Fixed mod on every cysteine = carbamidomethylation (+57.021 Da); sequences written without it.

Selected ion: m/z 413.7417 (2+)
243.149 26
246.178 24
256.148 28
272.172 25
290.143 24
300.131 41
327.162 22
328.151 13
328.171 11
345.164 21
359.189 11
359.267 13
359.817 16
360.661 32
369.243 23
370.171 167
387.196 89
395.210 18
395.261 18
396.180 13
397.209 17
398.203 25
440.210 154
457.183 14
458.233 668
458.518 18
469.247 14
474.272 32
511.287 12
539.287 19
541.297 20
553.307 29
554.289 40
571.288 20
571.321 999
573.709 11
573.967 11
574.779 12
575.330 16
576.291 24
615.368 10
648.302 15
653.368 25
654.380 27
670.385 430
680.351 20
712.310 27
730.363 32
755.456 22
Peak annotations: 290.143 = y2 +DR, 387.196 = y3 +P, 458.233 = y4 +A, 571.321 = y5 +I, 670.385 = y6 +V, 369.243 = b4, 370.171 = y3-17, 553.307 = y5-18, 554.289 = y5-17, 653.368 = y6-17, 397.209 = int IAPD
Possible sequences:
1. GVVIAPDR, near certain
Theoretical neutral mass: 825.4709 Da; Backbone bonds with an ion: 5 of 7; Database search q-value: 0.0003; Source protein: Phosphoribosylamine--glycine ligase (purD, Q9ABD2); Position in protein: 155-162; Taxon: Caulobacter vibrioides

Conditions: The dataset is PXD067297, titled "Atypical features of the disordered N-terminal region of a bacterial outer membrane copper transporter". The sample material stems from Caulobacter vibrioides NA1000. Conditions of this sample: strain: NA1000; medium: PYE. The peptides come from proteins digested with trypsin. Mass spectrometer used: timsTOF Pro.